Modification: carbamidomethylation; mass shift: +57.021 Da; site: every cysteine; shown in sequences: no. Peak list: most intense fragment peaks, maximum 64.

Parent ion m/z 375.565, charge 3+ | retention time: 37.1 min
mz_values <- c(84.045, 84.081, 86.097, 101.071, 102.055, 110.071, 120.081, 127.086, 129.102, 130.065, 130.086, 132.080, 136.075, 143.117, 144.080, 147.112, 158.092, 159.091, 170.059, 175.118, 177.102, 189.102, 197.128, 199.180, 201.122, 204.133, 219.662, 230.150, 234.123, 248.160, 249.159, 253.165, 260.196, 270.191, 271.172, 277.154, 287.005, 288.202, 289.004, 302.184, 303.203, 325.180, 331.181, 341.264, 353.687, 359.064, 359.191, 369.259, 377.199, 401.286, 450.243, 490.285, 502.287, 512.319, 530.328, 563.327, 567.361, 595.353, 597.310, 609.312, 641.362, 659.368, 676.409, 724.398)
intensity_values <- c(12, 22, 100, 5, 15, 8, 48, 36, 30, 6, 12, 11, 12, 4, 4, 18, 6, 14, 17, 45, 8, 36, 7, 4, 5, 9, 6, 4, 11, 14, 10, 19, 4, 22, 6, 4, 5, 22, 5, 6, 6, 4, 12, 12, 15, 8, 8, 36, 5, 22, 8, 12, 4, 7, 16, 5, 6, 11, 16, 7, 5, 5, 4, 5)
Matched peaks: 86.097 [Imm-L/I]; 175.118 [y1]; 127.086 [b2-NH3²⁺]; 369.259 [b3]; 288.202 [y2]; 270.191 [b2]; 401.286 [y3]; 253.165 [b2-NH3]; 530.328 [y4]; 102.055 [Imm-E]; 84.045 [Imm-E-H2O]; 341.264 [a3]; 595.353 [b5]; 197.128 [internal-VP]; 512.319 [y4-H2O]; 567.361 [a5]; 271.172 [y2-NH3]; 158.092 [y1-NH3]; 641.362 [y5-H2O]; 724.398 [b6]; 659.368 [y5]
Match: LRVPEELIR
Chance of being right: 0.99
Alternatives: none
Modified residues: none; Chemical formula: C50H89N15O14; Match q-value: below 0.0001; From protein: Uncharacterized protein (PTTT1_LOCUS1681, A0A8J9SM68); Order not shown by the fragments: L1-R2

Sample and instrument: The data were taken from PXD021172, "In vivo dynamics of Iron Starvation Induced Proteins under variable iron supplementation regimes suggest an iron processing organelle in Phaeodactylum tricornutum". The sample derives from Phaeodactylum tricornutum. Conditions of this sample: material: cells. The enzyme used for digestion was trypsin. Mass spectrometer: Q Exactive Plus.